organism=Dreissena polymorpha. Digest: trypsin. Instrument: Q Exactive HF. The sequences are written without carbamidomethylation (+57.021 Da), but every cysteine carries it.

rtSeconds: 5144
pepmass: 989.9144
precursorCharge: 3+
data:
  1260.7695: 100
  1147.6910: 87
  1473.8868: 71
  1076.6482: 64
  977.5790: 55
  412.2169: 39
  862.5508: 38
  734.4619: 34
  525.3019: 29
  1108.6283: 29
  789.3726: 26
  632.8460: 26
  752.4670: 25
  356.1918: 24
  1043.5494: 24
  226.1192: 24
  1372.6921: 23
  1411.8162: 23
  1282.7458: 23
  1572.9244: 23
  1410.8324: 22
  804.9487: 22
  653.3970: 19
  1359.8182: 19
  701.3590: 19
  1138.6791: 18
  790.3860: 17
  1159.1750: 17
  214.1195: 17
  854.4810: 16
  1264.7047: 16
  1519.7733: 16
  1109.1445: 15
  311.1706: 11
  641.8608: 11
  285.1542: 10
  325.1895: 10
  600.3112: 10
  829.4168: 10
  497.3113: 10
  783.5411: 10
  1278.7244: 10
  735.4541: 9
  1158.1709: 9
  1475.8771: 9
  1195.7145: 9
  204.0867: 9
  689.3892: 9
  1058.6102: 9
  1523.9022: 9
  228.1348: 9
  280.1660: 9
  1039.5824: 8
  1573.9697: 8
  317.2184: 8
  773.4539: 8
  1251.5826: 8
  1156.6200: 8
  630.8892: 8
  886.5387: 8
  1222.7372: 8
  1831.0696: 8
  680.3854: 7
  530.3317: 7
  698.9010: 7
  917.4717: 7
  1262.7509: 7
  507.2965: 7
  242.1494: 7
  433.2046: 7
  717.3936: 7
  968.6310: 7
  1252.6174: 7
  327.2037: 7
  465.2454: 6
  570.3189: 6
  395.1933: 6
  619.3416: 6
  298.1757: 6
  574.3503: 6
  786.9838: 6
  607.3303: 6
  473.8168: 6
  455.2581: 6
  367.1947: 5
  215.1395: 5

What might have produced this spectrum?
TPVNLKVTADVGSLVNVLAVDKSVLLFR, confident

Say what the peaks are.
214.1195 [VN internal]; 228.1348 [NL internal]; 280.1660 [b3-H2O]; 298.1757 [b3]; 311.1706 [PVN internal]; 327.2037 [b6 2+]; 395.1933 [b4-NH3]; 412.2169 [b4]; 497.3113 [a5]; 507.2965 [b5-H2O]; 525.3019 [b5]; 574.3503 [y10 2+]; 630.8892 [y11 2+]; 632.8460 [b13-H2O 2+]; 641.8608 [b13 2+]; 653.3970 [b6]; 689.3892 [b14-H2O 2+]; 734.4619 [y6]; 735.4541 [b7-NH3]; 752.4670 [b7]; 786.9838 [y14 2+]; 804.9487 [b16 2+]; 854.4810 [b17 2+]; 862.5508 [y7]; 977.5790 [y8]; 1039.5824 [b10]; 1076.6482 [y9]; 1108.6283 [y21 2+]; 1109.1445 [b22-NH3 2+]; 1147.6910 [y10]; 1158.1709 [y22 2+]; 1260.7695 [y11]; 1264.7047 [b13-H2O]; 1359.8182 [y12]; 1473.8868 [y13]; 1572.9244 [y14]

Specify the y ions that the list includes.
y6, y7, y8, y9, y10, y11, y12, y13, y14, y21 and y22.

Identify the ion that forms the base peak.
The annotation at m/z 1260.7695 is y11, which stands for the last 11 residues (LAVDKSVLLFR), charge 1+.

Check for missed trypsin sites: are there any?
2 missed, following K6 and K22.

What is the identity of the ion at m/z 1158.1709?
m/z 1158.1709 is identified as y22 2+, representing the last 22 residues (VTADVGSLVNVLAVDKSVLLFR), charge 2+.